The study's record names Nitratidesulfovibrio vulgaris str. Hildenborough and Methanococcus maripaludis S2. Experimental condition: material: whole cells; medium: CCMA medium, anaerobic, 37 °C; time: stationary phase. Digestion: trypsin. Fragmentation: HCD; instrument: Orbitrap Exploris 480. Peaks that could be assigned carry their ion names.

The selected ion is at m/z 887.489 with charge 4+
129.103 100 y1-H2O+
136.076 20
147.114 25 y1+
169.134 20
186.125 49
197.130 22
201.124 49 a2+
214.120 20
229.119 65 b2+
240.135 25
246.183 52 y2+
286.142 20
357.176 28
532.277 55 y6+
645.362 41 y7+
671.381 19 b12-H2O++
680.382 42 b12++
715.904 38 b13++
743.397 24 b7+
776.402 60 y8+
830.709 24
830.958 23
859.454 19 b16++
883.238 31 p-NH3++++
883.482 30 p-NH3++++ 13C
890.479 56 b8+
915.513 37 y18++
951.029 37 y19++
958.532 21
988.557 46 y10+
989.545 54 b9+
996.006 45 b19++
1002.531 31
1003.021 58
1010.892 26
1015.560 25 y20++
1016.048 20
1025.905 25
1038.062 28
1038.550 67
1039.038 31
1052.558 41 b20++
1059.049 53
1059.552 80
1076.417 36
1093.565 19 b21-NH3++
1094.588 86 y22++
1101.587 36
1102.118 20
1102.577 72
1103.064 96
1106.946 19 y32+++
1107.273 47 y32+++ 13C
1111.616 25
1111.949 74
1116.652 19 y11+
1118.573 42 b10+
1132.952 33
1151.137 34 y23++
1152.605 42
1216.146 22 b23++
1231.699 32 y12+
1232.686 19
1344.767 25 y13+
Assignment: VEEGSKIFVEKLASEAGSEIVIDKVLMLGGGDVK 99%
Modifications: none
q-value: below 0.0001
Protein: Large ribosomal subunit protein bL21 (rplU, Q72DK2)
Taxon: Nitratidesulfovibrio vulgaris
Neutral mass: 3545.927 Da